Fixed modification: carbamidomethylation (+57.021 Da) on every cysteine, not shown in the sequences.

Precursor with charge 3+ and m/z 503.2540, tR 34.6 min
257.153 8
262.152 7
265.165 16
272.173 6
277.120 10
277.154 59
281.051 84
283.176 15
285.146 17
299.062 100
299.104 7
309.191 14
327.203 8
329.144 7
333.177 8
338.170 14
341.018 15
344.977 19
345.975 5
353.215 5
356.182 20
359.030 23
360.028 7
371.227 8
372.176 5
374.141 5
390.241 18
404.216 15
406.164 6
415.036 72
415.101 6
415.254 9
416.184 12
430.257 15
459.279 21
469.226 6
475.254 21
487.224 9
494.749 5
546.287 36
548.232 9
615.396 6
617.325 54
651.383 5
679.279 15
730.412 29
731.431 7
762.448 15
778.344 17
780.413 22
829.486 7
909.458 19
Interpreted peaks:
m/z 333.18: y3
m/z 404.22: y4
m/z 475.25: y5
m/z 546.29: y6
m/z 617.33: y7
m/z 730.41: y8
m/z 829.49: y9
m/z 548.23: b5
m/z 679.28: b6
m/z 778.34: b7
m/z 262.15: a3
m/z 327.20: int. LAAA
m/z 329.14: int. AAAD
m/z 406.16: int. FEE
Possible identities:
1. AAFEEMVLAAAADAK (confidence 99%)
Calculated monoisotopic mass: 1506.7388 Da | Bonds covered: 8 of 14 | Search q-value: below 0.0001 | From protein: RlmI-like PUA domain-containing protein (MXAN_1988, Q1DAV0) | Protein positions: 349-363 | Organism: Myxococcus xanthus

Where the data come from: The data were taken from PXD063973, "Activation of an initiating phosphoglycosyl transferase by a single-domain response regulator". Material from Myxococcus xanthus DK 1622 was analysed. Cells grown exponentially in 1% CTT broth; whole-cell SLS lysis, trypsin digest and DIA, or biotin labelling, streptavidin pull-down and on-bead digest with DDA; nanoLC C18, Orbitrap Exploris 480, HCD. Sample conditions: strain: DK1622 background; material: cells. The enzyme used for digestion was trypsin. Run on Orbitrap Exploris 480, fragmented with HCD.